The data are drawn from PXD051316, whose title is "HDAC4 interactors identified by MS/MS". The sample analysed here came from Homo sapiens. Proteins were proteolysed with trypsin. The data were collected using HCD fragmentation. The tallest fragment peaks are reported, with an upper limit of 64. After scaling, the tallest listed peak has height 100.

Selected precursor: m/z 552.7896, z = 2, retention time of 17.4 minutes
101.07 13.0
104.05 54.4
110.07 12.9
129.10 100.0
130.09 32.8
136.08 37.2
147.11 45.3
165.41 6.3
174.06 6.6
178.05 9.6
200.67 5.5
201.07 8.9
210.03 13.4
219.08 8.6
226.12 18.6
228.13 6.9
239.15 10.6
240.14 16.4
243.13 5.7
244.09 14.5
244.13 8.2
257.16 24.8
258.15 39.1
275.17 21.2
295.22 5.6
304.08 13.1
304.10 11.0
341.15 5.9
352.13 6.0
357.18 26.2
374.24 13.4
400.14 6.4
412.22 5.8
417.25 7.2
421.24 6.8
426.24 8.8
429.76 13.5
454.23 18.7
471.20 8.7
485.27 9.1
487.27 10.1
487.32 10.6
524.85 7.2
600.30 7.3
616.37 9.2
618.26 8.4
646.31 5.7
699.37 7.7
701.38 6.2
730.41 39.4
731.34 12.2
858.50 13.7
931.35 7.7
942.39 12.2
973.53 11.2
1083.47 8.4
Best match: MDKNELVQK
Match confidence: confident
Alternative assignments: none found
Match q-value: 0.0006
Protein match: 14-3-3 protein zeta/delta (YWHAZ, P63104)
What each peak is: y1-H2O = 129.10 | immonium M = 104.05 | y1 = 147.11 | y6 = 730.41 | y2-NH3 = 258.15 | y1-NH3 = 130.09 | NEL internal = 357.18 | y2-H2O = 257.16 | y2 = 275.17 | NE internal = 244.09 | y7 = 858.50 | y7^2+ = 429.76 | y3 = 374.24 | immonium Q = 101.07 | b6 = 731.34 | y8 = 973.53 | y4 = 487.32 | y8^2+ = 487.27 | y5 = 616.37 | KNEL internal = 485.27 | b4-H2O = 471.20 | a2 = 219.08 | b5 = 618.26 | DK internal = 244.13 | VQ internal = 228.13 | y7-NH3^2+ = 421.24 | EL internal = 243.13